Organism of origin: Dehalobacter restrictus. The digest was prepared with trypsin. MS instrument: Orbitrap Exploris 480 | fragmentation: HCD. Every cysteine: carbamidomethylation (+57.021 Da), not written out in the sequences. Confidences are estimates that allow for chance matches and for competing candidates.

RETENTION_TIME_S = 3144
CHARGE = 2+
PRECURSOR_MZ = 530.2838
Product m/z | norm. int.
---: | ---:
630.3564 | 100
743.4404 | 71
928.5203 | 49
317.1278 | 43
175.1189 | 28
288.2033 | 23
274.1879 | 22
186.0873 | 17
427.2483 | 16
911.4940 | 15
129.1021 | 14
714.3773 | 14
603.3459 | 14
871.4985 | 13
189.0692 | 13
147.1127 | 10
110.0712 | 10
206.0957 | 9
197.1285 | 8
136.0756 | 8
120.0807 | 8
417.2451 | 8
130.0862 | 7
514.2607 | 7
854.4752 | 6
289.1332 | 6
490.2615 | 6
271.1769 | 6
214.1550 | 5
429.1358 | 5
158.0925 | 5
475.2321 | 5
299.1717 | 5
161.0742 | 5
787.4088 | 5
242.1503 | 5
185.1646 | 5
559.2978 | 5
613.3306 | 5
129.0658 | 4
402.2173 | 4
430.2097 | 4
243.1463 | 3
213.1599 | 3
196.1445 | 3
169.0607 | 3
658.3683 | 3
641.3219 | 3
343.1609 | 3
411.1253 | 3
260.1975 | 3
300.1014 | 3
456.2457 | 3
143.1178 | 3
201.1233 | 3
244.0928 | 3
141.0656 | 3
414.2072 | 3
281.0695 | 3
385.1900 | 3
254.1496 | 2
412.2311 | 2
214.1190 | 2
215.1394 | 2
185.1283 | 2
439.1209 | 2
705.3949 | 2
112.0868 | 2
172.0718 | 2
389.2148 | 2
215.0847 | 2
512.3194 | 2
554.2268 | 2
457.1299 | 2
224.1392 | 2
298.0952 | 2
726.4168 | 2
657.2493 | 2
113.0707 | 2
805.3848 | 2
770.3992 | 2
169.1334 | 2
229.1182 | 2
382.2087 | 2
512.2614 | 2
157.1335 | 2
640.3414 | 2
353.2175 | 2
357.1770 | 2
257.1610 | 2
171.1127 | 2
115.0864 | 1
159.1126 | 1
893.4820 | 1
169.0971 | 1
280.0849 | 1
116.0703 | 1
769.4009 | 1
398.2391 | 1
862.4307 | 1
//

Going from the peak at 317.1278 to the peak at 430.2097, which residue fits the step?
gap=113.0819; residue=leucine or isoleucine (L/I); residue mass=113.0841

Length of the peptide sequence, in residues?
It contains 9 residues.

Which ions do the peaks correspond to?
y1 at 175.1189; y2 at 288.2033; y3 at 417.2451; y5 at 630.3564; y6 at 743.4404; y7 at 871.4985; y8 at 928.5203; b2 at 189.0692; b3 at 317.1278; b4 at 430.2097; y1-NH3 at 158.0925; y2-NH3 at 271.1769; y4-NH3 at 514.2607; y5-NH3 at 613.3306; y6-NH3 at 726.4168; y7-NH3 at 854.4752; y7-H2O 2+ at 427.2483; y8-NH3 at 911.4940; y8-NH3 2+ at 456.2457; b3-NH3 at 300.1014; a2 at 161.0742; a3 at 289.1332; a4 at 402.2173; IV-CO internal at 185.1646; GQ internal at 186.0873; IV internal at 213.1599; VN internal at 214.1190; QI-CO internal at 214.1550; QI internal at 242.1503; NE internal at 244.0928; GQI internal at 299.1717; VNE internal at 343.1609; NEL internal at 357.1770; GQIV internal at 398.2391; immonium R-NH3 at 112.0868

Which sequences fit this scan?
- MGQIVNELR	confident